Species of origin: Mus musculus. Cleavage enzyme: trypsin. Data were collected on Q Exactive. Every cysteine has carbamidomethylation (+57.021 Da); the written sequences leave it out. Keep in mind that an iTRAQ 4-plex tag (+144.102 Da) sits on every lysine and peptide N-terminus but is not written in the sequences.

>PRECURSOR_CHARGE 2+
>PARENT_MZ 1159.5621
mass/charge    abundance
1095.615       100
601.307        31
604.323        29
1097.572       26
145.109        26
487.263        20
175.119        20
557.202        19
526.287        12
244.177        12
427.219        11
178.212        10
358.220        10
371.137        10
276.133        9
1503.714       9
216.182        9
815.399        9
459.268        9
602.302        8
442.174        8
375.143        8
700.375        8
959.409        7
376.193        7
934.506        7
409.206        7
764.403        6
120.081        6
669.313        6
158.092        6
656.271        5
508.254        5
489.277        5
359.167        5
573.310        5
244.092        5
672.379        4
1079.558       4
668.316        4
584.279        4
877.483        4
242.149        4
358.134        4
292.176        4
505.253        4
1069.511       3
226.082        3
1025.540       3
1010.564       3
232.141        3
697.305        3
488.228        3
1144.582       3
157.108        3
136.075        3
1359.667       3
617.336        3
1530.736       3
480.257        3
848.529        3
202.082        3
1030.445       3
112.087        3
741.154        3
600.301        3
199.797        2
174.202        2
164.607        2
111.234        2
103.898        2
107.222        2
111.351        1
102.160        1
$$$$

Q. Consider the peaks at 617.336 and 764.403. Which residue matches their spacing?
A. The observed gap, 147.067, agrees with the residue mass of phenylalanine (F), 147.068.

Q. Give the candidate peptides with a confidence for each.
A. VNENVDGSFDYGIFQINSR - firm, 99%

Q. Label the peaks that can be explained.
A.
112.087 → immonium R-NH3
120.081 → immonium F
136.075 → immonium Y
145.109 → cleaved tag
157.108 → y1-H2O+
158.092 → y1-NH3+
175.119 → y1+
216.182 → a1+
244.177 → b1+
358.134 → int. NEN
358.220 → b2+
359.167 → y3-NH3+
376.193 → y3+
459.268 → a3+
487.263 → b3+
489.277 → y4+
573.310 → a4+
584.279 → b4-NH3+
601.307 → b4+
617.336 → y5+
672.379 → a5+
700.375 → b5+
764.403 → y6+
815.399 → b6+
877.483 → y7+
934.506 → y8+
1079.558 → y9-H2O+
1097.572 → y9+
1359.667 → y11+
1503.714 → y13+

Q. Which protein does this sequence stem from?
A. Lysozyme-like protein 6 (Lyzl6, Q9DA11), residues 62 to 80.

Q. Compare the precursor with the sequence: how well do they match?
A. The calculated value is m/z 1159.5621, and the resulting error is 0.0 ppm.

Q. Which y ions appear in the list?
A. y1, y3, y4, y5, y6, y7, y8, y9, y11 and y13.

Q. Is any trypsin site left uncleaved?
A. No missed cleavages.